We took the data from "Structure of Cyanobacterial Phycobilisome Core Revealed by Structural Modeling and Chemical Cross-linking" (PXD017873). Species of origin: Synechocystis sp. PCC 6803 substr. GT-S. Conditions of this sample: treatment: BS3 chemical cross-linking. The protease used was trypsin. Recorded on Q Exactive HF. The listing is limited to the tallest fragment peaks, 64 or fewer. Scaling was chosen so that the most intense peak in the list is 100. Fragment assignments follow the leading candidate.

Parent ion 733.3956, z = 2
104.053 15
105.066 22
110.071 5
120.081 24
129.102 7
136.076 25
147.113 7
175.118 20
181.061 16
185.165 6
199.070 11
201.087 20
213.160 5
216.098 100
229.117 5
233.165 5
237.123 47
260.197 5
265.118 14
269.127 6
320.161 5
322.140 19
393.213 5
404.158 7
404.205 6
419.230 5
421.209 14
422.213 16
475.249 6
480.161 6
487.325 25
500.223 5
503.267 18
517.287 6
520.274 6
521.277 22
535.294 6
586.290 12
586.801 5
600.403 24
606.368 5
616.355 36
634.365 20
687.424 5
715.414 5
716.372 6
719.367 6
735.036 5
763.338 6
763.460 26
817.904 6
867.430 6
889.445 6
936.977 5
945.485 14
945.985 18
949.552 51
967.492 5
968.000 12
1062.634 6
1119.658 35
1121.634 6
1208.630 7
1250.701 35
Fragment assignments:
147.11 → y(1)+ +K
260.20 → y(2)+ +L
487.33 → y(5)+ +GGI
600.40 → y(6)+ +I
949.55 → y(8)+ +WY
1062.63 → y(9)+ +L
1119.66 → y(10)+ +G
1250.70 → y(11)+ +M
216.10 → b(2)+ +SQ
404.16 → b(4)+ +MG
129.10 → y(1)-H2O+
199.07 → b(2)-NH3+
500.22 → b(5)-NH3+
104.05 → imm(M)
136.08 → imm(Y)
Peptide candidates:
1. SQMGLWYIGGILK (very strong)
Bonds covered: 8 of 12 | Source protein: Glutamine synthetase (glnA, P77961) | Protein's organism: Synechocystis sp. | Specificity: one end was not made by the enzyme